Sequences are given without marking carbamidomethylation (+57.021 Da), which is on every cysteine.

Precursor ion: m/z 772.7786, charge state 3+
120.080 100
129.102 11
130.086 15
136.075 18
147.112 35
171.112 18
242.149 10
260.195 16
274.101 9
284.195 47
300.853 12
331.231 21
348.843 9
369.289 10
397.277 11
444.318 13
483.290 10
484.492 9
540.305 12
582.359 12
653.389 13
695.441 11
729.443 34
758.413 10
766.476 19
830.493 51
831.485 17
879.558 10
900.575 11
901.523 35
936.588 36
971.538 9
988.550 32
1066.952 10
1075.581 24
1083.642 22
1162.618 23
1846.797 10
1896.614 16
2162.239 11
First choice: LGLLGGALALGFASSSATGDILAIK
Est. probability: 0.99
Formula: C105H178N26O32; Calculated monoisotopic mass: 2315.3100 Da; Explained intensity: 78%; Bond coverage: 19 of 24; Protein's organism: Marchantia polymorpha; Neutral mass: 2315.314 Da
Peak annotations:
120.080 100 imm. F
129.102 11 y1-H2O
130.086 15 y1-NH3
136.075 18 ?
147.112 35 y1
171.112 18 b2
242.149 10 internal-GAL
260.195 16 y2
274.101 9 internal-TGD
284.195 47 b3
300.853 12 ?
331.231 21 y3
348.843 9 ?
369.289 10 ?
397.277 11 b4
444.318 13 y4
483.290 10 ?
484.492 9 ?
540.305 12 ?
582.359 12 b7
653.389 13 ?
695.441 11 b8
729.443 34 y7
758.413 10 ?
766.476 19 b9
830.493 51 y8
831.485 17 ?
879.558 10 b10
900.575 11 ?
901.523 35 y9
936.588 36 b11
971.538 9 y10-NH3
988.550 32 y10
1066.952 10 ?
1075.581 24 y11
1083.642 22 b12
1162.618 23 y12
1846.797 10 ?
1896.614 16 ?
2162.239 11 ?

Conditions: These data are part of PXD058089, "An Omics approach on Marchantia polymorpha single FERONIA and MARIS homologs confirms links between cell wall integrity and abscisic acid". Source species: Marchantia polymorpha. Conditions of this sample: run type: fraction series; material: thallus with rhizoids; pooled conditions: Tak-1, Tak-2, Mpfer-1, Mpmri-1; extract: strong cation exchange fractionation; fraction: SCX fraction 7. The protease used was trypsin. Instrument: Q Exactive Plus, HCD.